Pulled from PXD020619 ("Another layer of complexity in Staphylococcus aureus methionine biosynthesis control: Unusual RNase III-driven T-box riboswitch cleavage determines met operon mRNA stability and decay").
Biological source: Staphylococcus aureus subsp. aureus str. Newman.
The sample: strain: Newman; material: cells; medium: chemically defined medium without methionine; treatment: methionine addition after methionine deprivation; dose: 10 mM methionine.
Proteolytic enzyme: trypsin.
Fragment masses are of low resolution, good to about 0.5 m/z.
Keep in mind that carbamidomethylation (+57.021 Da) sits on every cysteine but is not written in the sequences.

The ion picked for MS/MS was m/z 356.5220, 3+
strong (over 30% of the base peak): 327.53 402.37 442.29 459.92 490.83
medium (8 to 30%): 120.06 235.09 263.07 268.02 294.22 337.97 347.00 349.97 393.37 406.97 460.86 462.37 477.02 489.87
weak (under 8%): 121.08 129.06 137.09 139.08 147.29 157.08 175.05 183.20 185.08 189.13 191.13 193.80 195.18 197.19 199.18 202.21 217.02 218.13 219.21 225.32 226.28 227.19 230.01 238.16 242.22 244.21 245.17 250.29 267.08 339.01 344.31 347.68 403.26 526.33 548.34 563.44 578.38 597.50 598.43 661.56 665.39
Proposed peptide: SPAFFDKQK (0.98)
Monoisotopic mass: 1066.5447 Da
Backbone bonds with an ion: 3 of 8
Protein: Glutamate--tRNA ligase (gltX, A6QEI0)
Protein positions: 312-320
Taxon: Staphylococcus aureus
Measured neutral mass: 1066.544 Da
Residues the ladder does not order: F4-K9
Assignments: y(6)++ at 406.97, y(7)++ at 442.29, y(8)++ at 490.83, y(8)+++ at 327.53, b(2) at 185.08, a(2) at 157.08, imm(F) at 120.06